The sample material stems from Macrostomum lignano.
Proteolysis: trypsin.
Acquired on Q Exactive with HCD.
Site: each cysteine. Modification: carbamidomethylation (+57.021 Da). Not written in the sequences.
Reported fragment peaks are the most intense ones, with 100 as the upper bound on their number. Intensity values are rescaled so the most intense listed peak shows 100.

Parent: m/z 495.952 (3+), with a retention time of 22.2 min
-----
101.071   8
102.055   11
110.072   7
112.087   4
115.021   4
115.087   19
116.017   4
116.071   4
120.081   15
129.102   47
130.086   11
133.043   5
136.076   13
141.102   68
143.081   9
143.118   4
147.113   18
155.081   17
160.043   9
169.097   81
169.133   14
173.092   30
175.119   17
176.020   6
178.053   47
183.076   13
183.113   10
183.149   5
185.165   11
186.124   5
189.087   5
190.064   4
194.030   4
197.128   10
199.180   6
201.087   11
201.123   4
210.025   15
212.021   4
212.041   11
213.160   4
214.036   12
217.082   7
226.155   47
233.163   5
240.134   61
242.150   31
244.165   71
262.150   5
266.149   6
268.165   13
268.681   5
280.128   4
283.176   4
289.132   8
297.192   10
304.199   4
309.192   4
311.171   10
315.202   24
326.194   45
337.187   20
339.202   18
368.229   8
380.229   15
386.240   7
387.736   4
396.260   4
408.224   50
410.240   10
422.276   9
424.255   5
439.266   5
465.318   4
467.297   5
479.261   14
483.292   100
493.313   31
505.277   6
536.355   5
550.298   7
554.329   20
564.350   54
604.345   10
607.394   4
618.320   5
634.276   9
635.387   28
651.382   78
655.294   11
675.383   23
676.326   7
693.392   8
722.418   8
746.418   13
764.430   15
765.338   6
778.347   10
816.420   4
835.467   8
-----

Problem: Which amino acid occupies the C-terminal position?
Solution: K = lysine.

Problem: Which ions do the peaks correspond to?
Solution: 147.113 [y1 +K], 244.165 [y2 +P], 315.202 [y3 +A], 386.240 [y4 +A], 483.292 [y5 +P], 242.150 [y5++], 554.329 [y6 +A], 651.382 [y7 +P], 326.194 [y7++], 722.418 [y8 +A], 201.087 [b2 +EA], 262.150 [b5++ +PKP], 693.392 [b7 +VA], 764.430 [b8 +A], 835.467 [b9 +A], 129.102 [y1-H2O], 130.086 [y1-NH3], 226.155 [y2-H2O], 297.192 [y3-H2O], 368.229 [y4-H2O], 183.076 [b2-H2O], 280.128 [b3-H2O], 408.224 [b4-H2O], 505.277 [b5-H2O], 604.345 [b6-H2O], 675.383 [b7-H2O], 746.418 [b8-H2O], 102.055 [a1], 173.092 [a2], 240.134 [internal AAP], 266.149 [internal PAP], 268.165 [internal PVA], 311.171 [internal AAAP], 337.187 [internal APAP], 339.202 [internal PVAA], 396.260 [internal KPVA], 410.240 [internal PVAAA], 422.276 [internal PKPV], 493.313 [internal PKPVA], 564.350 [internal PKPVAA]

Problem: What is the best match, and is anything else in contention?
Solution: {"EAPKPVAAAPAPAAPK": "99%"}